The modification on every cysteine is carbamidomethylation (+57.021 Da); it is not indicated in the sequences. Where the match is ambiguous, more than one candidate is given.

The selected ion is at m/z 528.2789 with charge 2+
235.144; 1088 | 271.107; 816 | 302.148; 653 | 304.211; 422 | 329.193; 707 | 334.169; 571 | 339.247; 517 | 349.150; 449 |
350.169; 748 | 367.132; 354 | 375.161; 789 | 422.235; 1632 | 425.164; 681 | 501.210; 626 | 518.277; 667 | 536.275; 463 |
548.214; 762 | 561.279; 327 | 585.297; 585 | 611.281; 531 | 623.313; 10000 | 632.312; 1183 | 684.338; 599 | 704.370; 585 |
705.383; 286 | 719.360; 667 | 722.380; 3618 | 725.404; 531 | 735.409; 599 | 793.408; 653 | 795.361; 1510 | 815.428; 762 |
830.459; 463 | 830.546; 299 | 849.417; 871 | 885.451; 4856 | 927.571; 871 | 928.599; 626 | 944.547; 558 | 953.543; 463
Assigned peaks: 422.235 is y4, 536.275 is y5 +N, 623.313 is y6 +S, 722.380 is y7 +V, 885.451 is y8 +Y, 704.370 is y7-H2O, 349.150 is SNF internal, 350.169 is YVS internal
Matches:
1. GLYVSNFAGK (prob. 99%)
Modified residues: none
Formula: C49H74N12O14
Theoretical neutral mass: 1054.5447 Da
Precursor error: -1.4 ppm
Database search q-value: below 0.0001
Precursor neutral mass: 1054.543 Da

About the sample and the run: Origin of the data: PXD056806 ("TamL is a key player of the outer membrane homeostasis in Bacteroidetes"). Source organism: Flavobacterium johnsoniae. Recorded for this sample: medium: CYE medium. Proteins were proteolysed with trypsin. Mass spectrometer used: timsTOF Pro.